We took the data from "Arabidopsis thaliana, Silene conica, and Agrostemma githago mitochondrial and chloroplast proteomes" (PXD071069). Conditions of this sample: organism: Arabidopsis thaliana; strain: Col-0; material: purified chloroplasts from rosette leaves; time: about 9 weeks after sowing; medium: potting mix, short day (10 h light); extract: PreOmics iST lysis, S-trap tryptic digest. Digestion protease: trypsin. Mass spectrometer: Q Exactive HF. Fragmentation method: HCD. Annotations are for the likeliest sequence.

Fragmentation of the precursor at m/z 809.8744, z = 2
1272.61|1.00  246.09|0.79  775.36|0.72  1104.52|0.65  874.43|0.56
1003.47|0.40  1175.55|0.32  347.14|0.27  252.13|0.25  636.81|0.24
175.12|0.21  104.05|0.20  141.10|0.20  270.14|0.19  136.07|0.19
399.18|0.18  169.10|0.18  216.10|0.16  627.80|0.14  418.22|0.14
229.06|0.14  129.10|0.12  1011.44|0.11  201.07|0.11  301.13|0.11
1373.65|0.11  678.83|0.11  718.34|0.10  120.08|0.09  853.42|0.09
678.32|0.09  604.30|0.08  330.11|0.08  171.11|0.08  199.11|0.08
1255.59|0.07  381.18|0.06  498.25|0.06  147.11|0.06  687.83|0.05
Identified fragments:
y1 +R 175.12
y3 +GW 418.22
y4 +W 604.30
y5 +N 718.34
y6 +G 775.36
y7 +V 874.43
y8 +E 1003.47
y9 +T 1104.52
y10 +A 1175.55
y11 +P 1272.61
y11++ 636.81
y12 +T 1373.65
b2 +MN 246.09
b3 +T 347.14
y11-H2O++ 627.80
y12-H2O++ 678.32
b2-NH3 229.06
b3-NH3 330.11
internal PA-CO 141.10
internal PA 169.10
internal TP-CO 171.11
internal TP 199.11
internal NT 216.10
internal TPA-H2O 252.13
internal TPA 270.14
internal PATE 399.18
internal PATEV 498.25
M immonium 104.05
y12-H2O++ M+1 678.83
First choice: MNTPATEVGNWGWR
Match probability: 99%
Other candidates: none
Modified residues: none; Chemical formula: C71H103N21O21S; Calculated mass: 1617.7358 Da; Error: -1.0 ppm; Share of listed intensity explained: 88%; Bonds covered: 11 of 13; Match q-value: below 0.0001; Order not shown by the fragments: M1-N2, G12-W13